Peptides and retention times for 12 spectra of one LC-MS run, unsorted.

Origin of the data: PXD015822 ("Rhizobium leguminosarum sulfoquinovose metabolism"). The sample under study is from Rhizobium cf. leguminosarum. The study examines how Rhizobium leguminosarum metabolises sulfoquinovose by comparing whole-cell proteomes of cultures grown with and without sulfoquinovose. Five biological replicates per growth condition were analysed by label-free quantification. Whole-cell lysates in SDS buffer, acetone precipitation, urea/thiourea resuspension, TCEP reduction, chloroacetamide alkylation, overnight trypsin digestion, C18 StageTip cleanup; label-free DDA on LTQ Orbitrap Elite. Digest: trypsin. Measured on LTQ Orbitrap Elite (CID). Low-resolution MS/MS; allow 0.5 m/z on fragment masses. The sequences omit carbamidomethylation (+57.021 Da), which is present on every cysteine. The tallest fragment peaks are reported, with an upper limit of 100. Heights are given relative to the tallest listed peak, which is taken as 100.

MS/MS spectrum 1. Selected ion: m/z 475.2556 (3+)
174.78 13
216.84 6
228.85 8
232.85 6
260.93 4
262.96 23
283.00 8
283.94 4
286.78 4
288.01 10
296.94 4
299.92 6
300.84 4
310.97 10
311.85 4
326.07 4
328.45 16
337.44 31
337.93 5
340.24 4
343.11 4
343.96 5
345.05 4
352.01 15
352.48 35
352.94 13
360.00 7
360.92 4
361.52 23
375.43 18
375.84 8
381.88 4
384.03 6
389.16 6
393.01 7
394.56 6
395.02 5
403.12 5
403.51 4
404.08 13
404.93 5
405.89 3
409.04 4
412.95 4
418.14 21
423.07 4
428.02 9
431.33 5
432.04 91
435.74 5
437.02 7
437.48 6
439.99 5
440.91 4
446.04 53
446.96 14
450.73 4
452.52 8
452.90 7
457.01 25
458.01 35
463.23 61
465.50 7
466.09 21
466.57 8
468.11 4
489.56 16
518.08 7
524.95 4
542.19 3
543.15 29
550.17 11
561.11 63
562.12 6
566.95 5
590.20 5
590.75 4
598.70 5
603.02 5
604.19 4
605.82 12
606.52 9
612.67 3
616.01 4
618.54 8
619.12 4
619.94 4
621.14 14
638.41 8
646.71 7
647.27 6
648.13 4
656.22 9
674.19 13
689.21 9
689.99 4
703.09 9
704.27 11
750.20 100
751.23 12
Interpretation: DHAIIAEIDGTIR
Probability: 99%
Also possible: none found
Fragment assignments: 288.01: y2 | 389.16: y3 | 446.04: y4 | 561.11: y5 | 674.19: y6 | 337.44: y6 2+ | 437.02: b4 | 550.17: b5 | 621.14: b6 | 310.97: b6 2+ | 750.20: b7 | 375.43: b7 2+ | 432.04: b8 2+ | 489.56: b9 2+ | 543.15: y5-H2O | 656.22: y6-H2O | 446.96: y4 M+1 | 562.12: y5 M+1 | 751.23: b7 M+1
Elution time: 62.6 minutes

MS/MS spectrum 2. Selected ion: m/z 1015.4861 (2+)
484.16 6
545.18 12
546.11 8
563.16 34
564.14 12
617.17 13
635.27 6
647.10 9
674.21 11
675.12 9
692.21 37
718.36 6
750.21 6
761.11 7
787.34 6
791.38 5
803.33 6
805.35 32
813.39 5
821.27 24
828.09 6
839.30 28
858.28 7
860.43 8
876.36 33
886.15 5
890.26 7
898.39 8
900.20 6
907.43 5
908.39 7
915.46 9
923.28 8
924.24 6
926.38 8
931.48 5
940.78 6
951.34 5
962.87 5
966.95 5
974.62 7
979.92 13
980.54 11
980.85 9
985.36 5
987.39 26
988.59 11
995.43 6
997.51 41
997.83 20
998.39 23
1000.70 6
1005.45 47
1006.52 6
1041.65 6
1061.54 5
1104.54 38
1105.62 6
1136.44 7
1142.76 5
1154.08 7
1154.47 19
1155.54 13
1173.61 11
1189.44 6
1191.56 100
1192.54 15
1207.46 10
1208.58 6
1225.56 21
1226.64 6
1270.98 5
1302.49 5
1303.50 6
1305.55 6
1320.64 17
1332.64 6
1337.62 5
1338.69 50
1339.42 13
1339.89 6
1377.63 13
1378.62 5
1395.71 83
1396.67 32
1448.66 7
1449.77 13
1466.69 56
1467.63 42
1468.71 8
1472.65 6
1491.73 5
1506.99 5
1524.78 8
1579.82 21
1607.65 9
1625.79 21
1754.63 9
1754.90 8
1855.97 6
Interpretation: TDAYLAGFSVEALEGTETR
Probability: 99%
Also possible: none found
Fragment assignments: 563.16: y5 | 805.35: y7 | 876.36: y8 | 1005.45: y9 | 1104.54: y10 | 1191.56: y11 | 1338.69: y12 | 1395.71: y13 | 1466.69: y14 | 1579.82: y15 | 907.43: y17 2+ | 635.27: b6 | 839.30: b8 | 926.38: b9 | 1154.47: b11 | 1225.56: b12 | 1524.78: b15 | 1625.79: b16 | 1754.90: b17 | 1855.97: b18 | 545.18: y5-H2O | 787.34: y7-H2O | 987.39: y9-H2O | 1173.61: y11-H2O | 1377.63: y13-H2O | 1448.66: y14-H2O | 617.17: b6-H2O | 821.27: b8-H2O | 908.39: b9-H2O | 1136.44: b11-H2O | 1207.46: b12-H2O | 1607.65: b16-H2O | 997.51: a10 | 674.21: b7-H2O or y6-H2O | 692.21: y6 or b7 | 898.39: a9 or y17-H2O 2+ | 1320.64: b13-H2O or y12-H2O | 564.14: y5 M+1 | 988.59: y9-H2O M+1 | 1105.62: y10 M+1 | 1155.54: b11 M+1 | 1192.54: y11 M+1 | 1208.58: b12-H2O M+1 | 1226.64: b12 M+1 | 1396.67: y13 M+1
Elution time: 92.2 minutes

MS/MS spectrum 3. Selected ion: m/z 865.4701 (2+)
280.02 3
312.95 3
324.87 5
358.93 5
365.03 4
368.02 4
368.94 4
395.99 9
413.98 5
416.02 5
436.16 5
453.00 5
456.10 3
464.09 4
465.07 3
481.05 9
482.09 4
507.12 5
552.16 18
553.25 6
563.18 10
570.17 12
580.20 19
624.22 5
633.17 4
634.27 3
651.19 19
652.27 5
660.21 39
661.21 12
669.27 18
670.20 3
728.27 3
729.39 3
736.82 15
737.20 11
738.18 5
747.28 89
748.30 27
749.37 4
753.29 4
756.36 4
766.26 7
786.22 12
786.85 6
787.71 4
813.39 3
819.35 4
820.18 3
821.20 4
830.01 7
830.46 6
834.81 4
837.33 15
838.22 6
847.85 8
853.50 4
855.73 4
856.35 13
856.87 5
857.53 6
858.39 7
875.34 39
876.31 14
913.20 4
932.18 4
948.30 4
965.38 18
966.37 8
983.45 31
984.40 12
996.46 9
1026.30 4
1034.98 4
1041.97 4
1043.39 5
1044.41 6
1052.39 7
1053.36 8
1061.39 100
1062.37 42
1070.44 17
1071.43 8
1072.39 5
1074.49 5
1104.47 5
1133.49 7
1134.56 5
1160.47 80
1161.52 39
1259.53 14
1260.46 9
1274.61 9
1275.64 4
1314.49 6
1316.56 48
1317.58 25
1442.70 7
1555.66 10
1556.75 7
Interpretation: ASVGVGVVWQSPFGALR
Probability: 99%
Also possible: none found
Fragment assignments: 416.02: y4 | 563.18: y5 | 660.21: y6 | 747.28: y7 | 875.34: y8 | 1061.39: y9 | 1160.47: y10 | 1259.53: y11 | 1316.56: y12 | 736.82: y14 2+ | 786.22: y15 2+ | 570.17: b7 | 669.27: b8 | 983.45: b10 | 1070.44: b11 | 1314.49: b13 | 1442.70: b15 | 1555.66: b16 | 858.39: y8-NH3 | 1043.39: y9-H2O | 1044.41: y9-NH3 | 395.99: b5-H2O | 552.16: b7-H2O | 651.19: b8-H2O | 837.33: b9-H2O | 965.38: b10-H2O | 1052.39: b11-H2O | 1053.36: b11-NH3 | 856.35: p-H2O 2+ | 553.25: b7-H2O M+1 | 652.27: b8-H2O M+1 | 661.21: y6 M+1 | 670.20: b8 M+1 | 748.30: y7 M+1 | 838.22: b9-H2O M+1 | 876.31: y8 M+1 | 984.40: b10 M+1 | 1062.37: y9 M+1 | 1071.43: b11 M+1 | 1161.52: y10 M+1 | 1260.46: y11 M+1 | 1317.58: y12 M+1 | 1556.75: b16 M+1
Elution time: 94.6 minutes

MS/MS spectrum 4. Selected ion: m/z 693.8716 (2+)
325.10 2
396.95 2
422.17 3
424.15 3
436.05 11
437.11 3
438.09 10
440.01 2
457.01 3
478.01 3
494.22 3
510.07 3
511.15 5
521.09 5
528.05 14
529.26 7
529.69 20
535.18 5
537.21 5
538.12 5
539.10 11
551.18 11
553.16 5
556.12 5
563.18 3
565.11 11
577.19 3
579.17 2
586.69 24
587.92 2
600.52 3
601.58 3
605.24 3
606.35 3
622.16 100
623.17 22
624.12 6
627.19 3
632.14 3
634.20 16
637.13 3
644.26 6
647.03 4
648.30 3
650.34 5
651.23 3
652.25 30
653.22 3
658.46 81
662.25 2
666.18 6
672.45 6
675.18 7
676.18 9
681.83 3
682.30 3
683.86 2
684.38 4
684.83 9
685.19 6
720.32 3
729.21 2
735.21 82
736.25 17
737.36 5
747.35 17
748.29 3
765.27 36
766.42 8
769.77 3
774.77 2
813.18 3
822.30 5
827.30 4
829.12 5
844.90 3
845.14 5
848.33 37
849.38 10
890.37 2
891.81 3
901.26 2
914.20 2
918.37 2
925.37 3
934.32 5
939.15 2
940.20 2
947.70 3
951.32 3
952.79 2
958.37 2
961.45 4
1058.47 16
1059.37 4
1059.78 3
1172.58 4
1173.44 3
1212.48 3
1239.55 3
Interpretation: VDGGPILIGENFR
Probability: 99%
Also possible: none found
Fragment assignments: 436.05: y3 | 565.11: y4 | 622.16: y5 | 735.21: y6 | 848.33: y7 | 961.45: y8 | 1058.47: y9 | 529.69: y9 2+ | 1172.58: y11 | 586.69: y11 2+ | 539.10: b6 | 652.25: b7 | 765.27: b8 | 822.30: b9 | 951.32: b10 | 1212.48: b12 | 521.09: b6-H2O | 634.20: b7-H2O | 747.35: b8-H2O | 684.83: p-H2O 2+ | 437.11: y3 M+1 | 623.17: y5 M+1 | 653.22: b7 M+1 | 736.25: y6 M+1 | 748.29: b8-H2O M+1 | 766.42: b8 M+1 | 849.38: y7 M+1 | 1059.37: y9 M+1 | 1173.44: y11 M+1
Elution time: 70.5 minutes

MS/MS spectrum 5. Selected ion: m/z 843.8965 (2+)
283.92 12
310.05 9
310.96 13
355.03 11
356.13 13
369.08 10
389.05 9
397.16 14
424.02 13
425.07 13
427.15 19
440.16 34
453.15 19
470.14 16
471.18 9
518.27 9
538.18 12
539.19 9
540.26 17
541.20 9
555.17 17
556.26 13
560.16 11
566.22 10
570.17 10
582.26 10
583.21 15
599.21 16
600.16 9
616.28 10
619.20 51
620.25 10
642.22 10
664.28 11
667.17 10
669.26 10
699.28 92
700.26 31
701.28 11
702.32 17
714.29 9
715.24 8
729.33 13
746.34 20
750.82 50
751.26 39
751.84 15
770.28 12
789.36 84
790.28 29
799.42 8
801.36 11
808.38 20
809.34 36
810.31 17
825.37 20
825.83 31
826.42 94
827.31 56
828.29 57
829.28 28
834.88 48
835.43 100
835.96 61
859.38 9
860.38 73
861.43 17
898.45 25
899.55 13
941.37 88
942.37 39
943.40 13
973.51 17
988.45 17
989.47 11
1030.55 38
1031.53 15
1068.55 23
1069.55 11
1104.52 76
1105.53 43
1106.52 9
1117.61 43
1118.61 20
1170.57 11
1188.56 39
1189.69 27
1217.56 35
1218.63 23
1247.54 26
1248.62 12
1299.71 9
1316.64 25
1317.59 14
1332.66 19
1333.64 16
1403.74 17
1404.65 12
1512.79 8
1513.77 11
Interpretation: WPADLYLEGSDQHR
Probability: 99%
Also possible: none found
Fragment assignments: 440.16: y3 | 555.17: y4 | 642.22: y5 | 699.28: y6 | 828.29: y7 | 941.37: y8 | 1104.52: y9 | 1217.56: y10 | 1332.66: y11 | 1403.74: y12 | 702.32: y12 2+ | 750.82: y13 2+ | 355.03: b3 | 470.14: b4 | 583.21: b5 | 746.34: b6 | 859.38: b7 | 988.45: b8 | 1247.54: b11 | 538.18: y4-NH3 | 834.88: p-H2O 2+ | 700.26: y6 M+1 | 829.28: y7 M+1 | 942.37: y8 M+1 | 989.47: b8 M+1 | 1105.53: y9 M+1 | 1218.63: y10 M+1 | 1248.62: b11 M+1 | 1333.64: y11 M+1 | 1404.65: y12 M+1
Elution time: 57.2 minutes

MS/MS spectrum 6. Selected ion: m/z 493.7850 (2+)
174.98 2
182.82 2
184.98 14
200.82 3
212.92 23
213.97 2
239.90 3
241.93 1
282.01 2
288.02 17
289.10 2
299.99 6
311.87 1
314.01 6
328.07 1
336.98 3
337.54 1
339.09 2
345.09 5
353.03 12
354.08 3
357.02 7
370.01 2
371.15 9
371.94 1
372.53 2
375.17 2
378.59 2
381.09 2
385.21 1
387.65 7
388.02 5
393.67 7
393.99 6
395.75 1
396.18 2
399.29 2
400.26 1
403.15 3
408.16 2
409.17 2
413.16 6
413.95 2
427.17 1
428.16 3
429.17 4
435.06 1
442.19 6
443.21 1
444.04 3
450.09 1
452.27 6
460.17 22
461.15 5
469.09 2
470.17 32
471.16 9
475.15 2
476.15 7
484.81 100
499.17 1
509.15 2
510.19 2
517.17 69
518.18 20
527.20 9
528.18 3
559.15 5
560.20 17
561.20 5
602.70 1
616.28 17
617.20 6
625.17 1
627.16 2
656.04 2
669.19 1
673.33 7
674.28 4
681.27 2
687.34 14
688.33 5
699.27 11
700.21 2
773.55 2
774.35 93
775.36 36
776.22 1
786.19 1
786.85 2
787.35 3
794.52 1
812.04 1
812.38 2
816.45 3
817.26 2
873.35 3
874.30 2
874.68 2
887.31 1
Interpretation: VISAVGGDIR
Probability: 99%
Also possible: none found
Fragment assignments: 174.98: y1 | 288.02: y2 | 403.15: y3 | 460.17: y4 | 517.17: y5 | 616.28: y6 | 687.34: y7 | 774.35: y8 | 387.65: y8 2+ | 212.92: b2 | 371.15: b4 | 470.17: b5 | 527.20: b6 | 699.27: b8 | 353.03: b4-H2O | 452.27: b5-H2O | 509.15: b6-H2O | 184.98: a2 | 484.81: p-H2O 2+ | 354.08: b4-H2O M+1 | 461.15: y4 M+1 | 471.16: b5 M+1 | 518.18: y5 M+1 | 528.18: b6 M+1 | 617.20: y6 M+1 | 688.33: y7 M+1 | 700.21: b8 M+1 | 775.36: y8 M+1
Elution time: 32.8 minutes

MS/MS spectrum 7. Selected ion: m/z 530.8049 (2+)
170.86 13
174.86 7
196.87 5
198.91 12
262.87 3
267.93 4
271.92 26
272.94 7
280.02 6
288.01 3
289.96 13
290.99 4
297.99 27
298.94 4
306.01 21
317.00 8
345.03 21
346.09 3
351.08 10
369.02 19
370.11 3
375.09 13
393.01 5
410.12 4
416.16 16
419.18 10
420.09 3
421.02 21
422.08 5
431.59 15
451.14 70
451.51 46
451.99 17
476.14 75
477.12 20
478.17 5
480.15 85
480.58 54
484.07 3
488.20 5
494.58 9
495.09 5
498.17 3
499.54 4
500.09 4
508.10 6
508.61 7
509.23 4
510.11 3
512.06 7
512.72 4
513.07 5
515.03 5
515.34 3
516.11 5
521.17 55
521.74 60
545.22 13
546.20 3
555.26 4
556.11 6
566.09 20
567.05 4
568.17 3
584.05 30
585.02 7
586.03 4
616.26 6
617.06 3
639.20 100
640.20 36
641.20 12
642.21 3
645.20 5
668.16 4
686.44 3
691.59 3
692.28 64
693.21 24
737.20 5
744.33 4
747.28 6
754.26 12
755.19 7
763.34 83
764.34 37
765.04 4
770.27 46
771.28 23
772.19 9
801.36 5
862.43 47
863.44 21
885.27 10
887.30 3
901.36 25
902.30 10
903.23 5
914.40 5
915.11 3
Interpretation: TPVAFEVGIK
Probability: 99%
Also possible: none found
Fragment assignments: 317.00: y3 | 416.16: y4 | 545.22: y5 | 692.28: y6 | 763.34: y7 | 862.43: y8 | 431.59: y8 2+ | 480.15: y9 2+ | 198.91: b2 | 297.99: b3 | 369.02: b4 | 645.20: b6 | 744.33: b7 | 801.36: b8 | 914.40: b9 | 280.02: b3-H2O | 351.08: b4-H2O | 498.17: b5-H2O | 170.86: a2 | 521.74: p-H2O 2+ | 370.11: b4 M+1 | 546.20: y5 M+1 | 693.21: y6 M+1 | 764.34: y7 M+1 | 863.44: y8 M+1
Elution time: 55.8 minutes

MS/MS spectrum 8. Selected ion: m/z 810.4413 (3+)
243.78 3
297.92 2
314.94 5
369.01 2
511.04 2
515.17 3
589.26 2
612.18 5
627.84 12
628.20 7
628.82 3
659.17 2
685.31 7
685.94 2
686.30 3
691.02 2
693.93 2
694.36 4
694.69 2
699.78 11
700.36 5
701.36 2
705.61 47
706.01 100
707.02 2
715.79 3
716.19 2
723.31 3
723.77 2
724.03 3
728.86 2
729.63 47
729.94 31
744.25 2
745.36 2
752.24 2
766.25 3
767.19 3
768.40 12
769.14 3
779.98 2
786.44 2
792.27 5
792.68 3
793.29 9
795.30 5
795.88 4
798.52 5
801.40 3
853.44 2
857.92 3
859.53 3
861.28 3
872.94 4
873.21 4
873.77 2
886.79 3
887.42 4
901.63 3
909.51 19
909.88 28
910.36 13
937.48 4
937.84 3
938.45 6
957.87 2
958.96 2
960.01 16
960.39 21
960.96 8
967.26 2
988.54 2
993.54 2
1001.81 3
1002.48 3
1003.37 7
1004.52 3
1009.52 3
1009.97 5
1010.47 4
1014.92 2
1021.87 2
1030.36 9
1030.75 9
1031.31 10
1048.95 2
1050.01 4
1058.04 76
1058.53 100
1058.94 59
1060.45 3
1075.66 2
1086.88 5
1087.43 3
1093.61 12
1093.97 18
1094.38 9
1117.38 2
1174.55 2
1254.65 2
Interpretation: GWAPVTPMPHTPPYVLGLINLR
Probability: 99%
Also possible: none found
Fragment assignments: 798.52: y7 | 909.88: y16 2+ | 960.39: y17 2+ | 1058.53: y19 2+ | 706.01: y19 3+ | 1093.97: y20 2+ | 729.63: y20 3+ | 612.18: b6 | 937.48: b9 | 627.84: y11 2+ or b12-H2O 2+
Elution time: 102.6 minutes

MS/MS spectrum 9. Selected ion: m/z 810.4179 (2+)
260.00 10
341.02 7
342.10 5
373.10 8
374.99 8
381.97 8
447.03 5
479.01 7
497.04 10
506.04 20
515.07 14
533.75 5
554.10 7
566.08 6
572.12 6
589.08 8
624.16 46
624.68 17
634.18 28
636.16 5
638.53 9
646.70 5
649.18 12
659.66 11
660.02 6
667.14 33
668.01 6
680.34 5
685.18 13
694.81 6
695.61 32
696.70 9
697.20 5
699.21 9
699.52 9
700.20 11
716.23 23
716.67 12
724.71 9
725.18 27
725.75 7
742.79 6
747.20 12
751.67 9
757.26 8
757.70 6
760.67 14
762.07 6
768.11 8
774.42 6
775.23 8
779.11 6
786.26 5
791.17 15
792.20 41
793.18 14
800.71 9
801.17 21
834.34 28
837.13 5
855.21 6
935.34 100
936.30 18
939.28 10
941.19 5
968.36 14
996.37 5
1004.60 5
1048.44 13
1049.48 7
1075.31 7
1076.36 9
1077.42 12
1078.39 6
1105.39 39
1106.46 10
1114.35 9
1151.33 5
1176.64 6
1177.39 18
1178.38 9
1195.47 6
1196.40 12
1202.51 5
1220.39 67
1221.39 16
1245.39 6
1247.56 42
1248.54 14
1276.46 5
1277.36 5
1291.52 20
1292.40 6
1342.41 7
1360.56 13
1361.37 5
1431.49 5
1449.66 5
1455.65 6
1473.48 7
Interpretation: VAGTADGITSLQMDIK
Probability: 99%
Also possible: none found
Fragment assignments: 260.00: y2 | 374.99: y3 | 506.04: y4 | 634.18: y5 | 747.20: y6 | 834.34: y7 | 935.34: y8 | 1048.44: y9 | 1105.39: y10 | 1220.39: y11 | 1291.52: y12 | 1449.66: y14 | 725.18: y14 2+ | 760.67: y15 2+ | 515.07: b6 | 572.12: b7 | 685.18: b8 | 786.26: b9 | 1114.35: b12 | 1245.39: b13 | 1360.56: b14 | 1473.48: b15 | 1202.51: y11-H2O | 1431.49: y14-H2O | 381.97: b5-H2O | 497.04: b6-H2O | 554.10: b7-H2O | 667.14: b8-H2O | 855.21: b10-H2O | 968.36: b11-H2O | 1342.41: b14-H2O | 1455.65: b15-H2O | 801.17: p-H2O 2+ | 668.01: b8-H2O M+1 | 936.30: y8 M+1 | 1049.48: y9 M+1 | 1106.46: y10 M+1 | 1221.39: y11 M+1 | 1292.40: y12 M+1 | 1361.37: b14 M+1
Elution time: 68.1 minutes

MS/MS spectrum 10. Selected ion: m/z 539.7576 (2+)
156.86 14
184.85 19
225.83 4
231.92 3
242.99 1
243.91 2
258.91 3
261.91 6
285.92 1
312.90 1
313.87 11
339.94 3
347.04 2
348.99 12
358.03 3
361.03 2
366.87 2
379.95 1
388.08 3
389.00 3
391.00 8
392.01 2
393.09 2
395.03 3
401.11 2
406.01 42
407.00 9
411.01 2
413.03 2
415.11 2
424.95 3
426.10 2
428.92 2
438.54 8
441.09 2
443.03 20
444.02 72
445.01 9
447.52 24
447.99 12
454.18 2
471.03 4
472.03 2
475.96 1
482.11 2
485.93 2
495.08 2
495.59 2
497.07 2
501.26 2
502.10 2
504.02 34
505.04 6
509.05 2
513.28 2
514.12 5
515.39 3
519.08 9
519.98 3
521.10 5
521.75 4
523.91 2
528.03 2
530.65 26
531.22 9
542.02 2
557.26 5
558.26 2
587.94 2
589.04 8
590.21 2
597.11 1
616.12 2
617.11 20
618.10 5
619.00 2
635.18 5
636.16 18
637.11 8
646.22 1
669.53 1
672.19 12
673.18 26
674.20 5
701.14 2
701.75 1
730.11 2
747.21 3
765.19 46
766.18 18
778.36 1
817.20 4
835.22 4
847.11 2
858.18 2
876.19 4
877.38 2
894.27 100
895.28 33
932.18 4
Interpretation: ALEEVMGSDK
Probability: 99%
Also possible: none found
Fragment assignments: 261.91: y2 | 348.99: y3 | 406.01: y4 | 636.16: y6 | 765.19: y7 | 894.27: y8 | 447.52: y8 2+ | 504.02: y9 2+ | 184.85: b2 | 313.87: b3 | 443.03: b4 | 673.18: b6 | 730.11: b7 | 817.20: b8 | 932.18: b9 | 388.08: y4-H2O | 389.00: y4-NH3 | 519.08: y5-H2O | 747.21: y7-H2O | 876.19: y8-H2O | 438.54: y8-H2O 2+ | 424.95: b4-H2O | 156.86: a2 | 514.12: a5 | 530.65: p-H2O 2+ | 407.00: y4 M+1 | 637.11: y6 M+1 | 674.20: b6 M+1 | 766.18: y7 M+1 | 877.38: y8-H2O M+1 | 895.28: y8 M+1
Elution time: 31.3 minutes

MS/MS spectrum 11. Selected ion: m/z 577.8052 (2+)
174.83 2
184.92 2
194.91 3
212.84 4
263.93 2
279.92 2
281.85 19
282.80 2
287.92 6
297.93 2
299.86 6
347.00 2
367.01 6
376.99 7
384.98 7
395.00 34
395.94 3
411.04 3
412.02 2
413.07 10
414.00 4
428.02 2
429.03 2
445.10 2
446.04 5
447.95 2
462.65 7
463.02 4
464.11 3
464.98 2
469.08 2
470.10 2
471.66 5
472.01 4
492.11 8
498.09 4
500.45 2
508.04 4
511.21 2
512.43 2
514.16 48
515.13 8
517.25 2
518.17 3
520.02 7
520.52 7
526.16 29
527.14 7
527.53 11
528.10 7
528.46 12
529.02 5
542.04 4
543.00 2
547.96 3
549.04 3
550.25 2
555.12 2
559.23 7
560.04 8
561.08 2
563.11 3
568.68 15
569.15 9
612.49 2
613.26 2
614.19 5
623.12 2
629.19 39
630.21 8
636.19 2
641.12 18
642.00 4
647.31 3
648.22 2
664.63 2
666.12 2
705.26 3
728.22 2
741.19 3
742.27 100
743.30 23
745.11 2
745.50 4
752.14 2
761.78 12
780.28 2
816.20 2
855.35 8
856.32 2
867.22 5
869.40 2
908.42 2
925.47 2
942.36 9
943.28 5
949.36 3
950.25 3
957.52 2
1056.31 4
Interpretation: DPSILDPEIR
Probability: 99%
Also possible: none found
Fragment assignments: 514.16: y4 | 629.19: y5 | 742.27: y6 | 855.35: y7 | 942.36: y8 | 413.07: b4 | 526.16: b5 | 641.12: b6 | 867.22: b8 | 925.47: y8-NH3 | 194.91: b2-H2O | 281.85: b3-H2O | 395.00: b4-H2O | 623.12: b6-H2O | 568.68: p-H2O 2+ | 395.94: b4-H2O M+1 | 414.00: b4 M+1 | 515.13: y4 M+1 | 527.14: b5 M+1 | 630.21: y5 M+1 | 642.00: b6 M+1 | 743.30: y6 M+1 | 856.32: y7 M+1 | 943.28: y8 M+1
Elution time: 65.6 minutes

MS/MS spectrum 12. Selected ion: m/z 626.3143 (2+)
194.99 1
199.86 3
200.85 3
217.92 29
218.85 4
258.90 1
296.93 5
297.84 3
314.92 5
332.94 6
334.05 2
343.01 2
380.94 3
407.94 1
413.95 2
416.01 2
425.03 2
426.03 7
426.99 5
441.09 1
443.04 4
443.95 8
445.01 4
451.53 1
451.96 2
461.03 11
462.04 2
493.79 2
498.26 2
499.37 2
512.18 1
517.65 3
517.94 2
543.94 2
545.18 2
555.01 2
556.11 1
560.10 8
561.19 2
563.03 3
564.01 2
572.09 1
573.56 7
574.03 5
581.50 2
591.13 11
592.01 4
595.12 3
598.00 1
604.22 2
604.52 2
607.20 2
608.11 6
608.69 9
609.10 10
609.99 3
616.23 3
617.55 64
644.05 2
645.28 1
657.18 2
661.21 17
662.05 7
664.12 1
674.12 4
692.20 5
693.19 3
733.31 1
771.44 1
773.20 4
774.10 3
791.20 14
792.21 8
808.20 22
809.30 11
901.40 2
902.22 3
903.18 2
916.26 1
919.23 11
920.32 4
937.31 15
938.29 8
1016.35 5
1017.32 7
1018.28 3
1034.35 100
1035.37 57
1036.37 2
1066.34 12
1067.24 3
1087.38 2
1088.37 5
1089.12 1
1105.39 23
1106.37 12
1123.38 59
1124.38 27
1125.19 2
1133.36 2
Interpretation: KGEEFTVQDAK
Probability: 99%
Also possible: none found
Fragment assignments: 217.92: y2 | 332.94: y3 | 461.03: y4 | 560.10: y5 | 661.21: y6 | 808.20: y7 | 937.31: y8 | 1066.34: y9 | 1123.38: y10 | 443.95: b4 | 591.13: b5 | 692.20: b6 | 791.20: b7 | 919.23: b8 | 1034.35: b9 | 1105.39: b10 | 443.04: y4-H2O | 296.93: b3-H2O | 426.03: b4-H2O | 574.03: b5-NH3 | 674.12: b6-H2O | 773.20: b7-H2O | 902.22: b8-NH3 | 1016.35: b9-H2O | 1017.32: b9-NH3 | 1088.37: b10-NH3 | 617.55: p-H2O 2+ | 462.04: y4 M+1 | 561.19: y5 M+1 | 592.01: b5 M+1 | 662.05: y6 M+1 | 693.19: b6 M+1 | 774.10: b7-H2O M+1 | 792.21: b7 M+1 | 809.30: y7 M+1 | 903.18: b8-NH3 M+1 | 938.29: y8 M+1 | 1018.28: b9-NH3 M+1 | 1035.37: b9 M+1 | 1067.24: y9 M+1 | 1124.38: y10 M+1
Elution time: 22.5 minutes